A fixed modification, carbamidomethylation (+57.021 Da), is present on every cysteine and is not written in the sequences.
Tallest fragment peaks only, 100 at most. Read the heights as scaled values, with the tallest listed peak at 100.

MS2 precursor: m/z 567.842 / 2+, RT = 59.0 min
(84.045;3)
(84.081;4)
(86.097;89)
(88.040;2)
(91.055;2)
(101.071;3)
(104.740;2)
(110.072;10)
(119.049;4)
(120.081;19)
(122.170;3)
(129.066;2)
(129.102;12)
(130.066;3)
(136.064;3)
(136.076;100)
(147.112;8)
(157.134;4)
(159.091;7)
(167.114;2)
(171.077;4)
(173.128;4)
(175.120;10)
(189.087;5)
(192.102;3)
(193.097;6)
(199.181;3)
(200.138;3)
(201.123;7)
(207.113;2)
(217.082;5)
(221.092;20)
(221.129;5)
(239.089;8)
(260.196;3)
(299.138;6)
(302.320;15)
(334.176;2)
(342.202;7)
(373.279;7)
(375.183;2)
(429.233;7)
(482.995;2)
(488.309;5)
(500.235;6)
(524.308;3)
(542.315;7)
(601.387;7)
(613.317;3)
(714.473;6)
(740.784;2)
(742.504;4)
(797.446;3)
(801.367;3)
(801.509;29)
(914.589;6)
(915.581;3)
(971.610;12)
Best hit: YGISLLDLLK (high, 99%)
Chemical formula: C54H91N11O15; Explained intensity: 66%; Cleavages seen: 9 of 9; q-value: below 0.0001; Observed mass: 1133.669 Da; Order not fixed by the main ion series: none
Ion assignments: imm Y (136.076), imm L/I (86.097), y_7 (801.509), b_2 (221.092), y_1-H2O (129.102), y_9 (971.610), y_1 (147.112), internal IS (201.123), internal LLD (342.202), y_3 (373.279), y_5 (601.387), internal SLLD (429.233), y_6 (714.473), a_2 (193.097), y_8 (914.589), y_4 (488.309), imm K-NH3 (84.081), internal IS-CO (173.128), y_2 (260.196), imm D (88.040), b_3 (334.176)

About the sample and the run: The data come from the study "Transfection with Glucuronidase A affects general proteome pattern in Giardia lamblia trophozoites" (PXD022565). The analysed material came from Giardia duodenalis assemblage B. The sample: strain: WBC6; material: trophozoites; genotype: wild type (untransfected); medium: modified TYI-S-33. Protein digestion was performed with trypsin. Instrument: Q Exactive HF (fragmentation by HCD).